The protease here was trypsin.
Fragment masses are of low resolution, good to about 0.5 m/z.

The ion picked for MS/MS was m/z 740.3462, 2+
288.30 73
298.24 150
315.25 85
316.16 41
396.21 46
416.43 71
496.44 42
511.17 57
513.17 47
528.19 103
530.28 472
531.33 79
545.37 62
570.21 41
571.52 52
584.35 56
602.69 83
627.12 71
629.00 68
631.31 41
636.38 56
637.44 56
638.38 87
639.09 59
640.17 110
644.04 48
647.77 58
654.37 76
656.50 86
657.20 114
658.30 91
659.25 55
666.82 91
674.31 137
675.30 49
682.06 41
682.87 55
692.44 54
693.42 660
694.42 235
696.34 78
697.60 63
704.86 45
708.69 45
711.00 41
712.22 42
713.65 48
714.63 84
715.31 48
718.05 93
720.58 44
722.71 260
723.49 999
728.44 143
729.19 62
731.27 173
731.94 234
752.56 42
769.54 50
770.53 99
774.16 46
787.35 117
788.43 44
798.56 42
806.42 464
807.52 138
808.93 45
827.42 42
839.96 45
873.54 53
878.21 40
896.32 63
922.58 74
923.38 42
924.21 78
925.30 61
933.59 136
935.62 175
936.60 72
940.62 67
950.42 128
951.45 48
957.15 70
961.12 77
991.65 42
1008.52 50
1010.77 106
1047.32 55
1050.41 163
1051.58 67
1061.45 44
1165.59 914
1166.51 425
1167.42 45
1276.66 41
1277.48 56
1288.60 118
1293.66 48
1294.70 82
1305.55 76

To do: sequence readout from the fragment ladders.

The 2+ precursor ion, m/z 740.3462, has neutral mass 1478.678 Da.

The y ladder begins at 19.018 (water plus a proton) and is read from the C-terminus:
y2 288.30: +269.28 = maybe L/I + R; order not shown
y3 416.43: +128.13 = K/Q
y4 530.28: +113.85 = N
y5 693.42: +163.14 = Y
y6 806.42: +113.00 = L/I
y7 935.62: +129.20 = E
y8 1050.41: +114.79 = D
y9 1165.59: +115.18 = D
y10 1293.66: +128.07 = K/Q
Mass difference, last y ion to MH+: 186.03 = W

Stepping through the b ions from the N-terminus, beginning from a proton (1.007):
b2 315.25: +314.24 = maybe K/Q + W; order not shown
b4 545.37: +230.12 = maybe D + D, or E + T, or M + V; order not shown
b5 674.31: +128.94 = E
b6 787.35: +113.04 = L/I
b7 950.42: +163.07 = Y
b ion 1305.55: +355.13 = a stretch that the mass alone does not identify
From the last b ion to the whole peptide (MH+ - H2O): 156.12 = R

Between the cleavages of b 1305.55 and y 288.30, by the precursor mass: 113.16 = L/I

Sequence matched: WQDDELYNQIR (theoretical mass 1478.679 Da). Telling L from I or K from Q takes more than these masses.

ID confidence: near certain
Ions assigned:
| m/z | ion |
|---|---|
| 288.30 | y2 |
| 298.24 | b2-NH3 |
| 315.25 | b2 |
| 416.43 | y3 |
| 528.19 | b4-NH3 |
| 530.28 | y4 |
| 531.33 | y4 iso1 |
| 545.37 | b4 |
| 638.38 | y10-H2O^2+ |
| 657.20 | b5-NH3 |
| 674.31 | b5 |
| 675.30 | b5 iso1 |
| 693.42 | y5 |
| 694.42 | y5 iso1 |
| 731.27 | parent-H2O^2+ |
| 787.35 | b6 |
| 806.42 | y6 |
| 807.52 | y6 iso1 |
| 935.62 | y7 |
| 936.60 | y7 iso1 |
| 950.42 | b7 |
| 951.45 | b7 iso1 |
| 1050.41 | y8 |
| 1051.58 | y8 iso1 |
| 1165.59 | y9 |
| 1166.51 | y9 iso1 |
| 1276.66 | y10-NH3 |
| 1288.60 | b10-NH3 |
| 1293.66 | y10 |
| 1305.55 | b10 |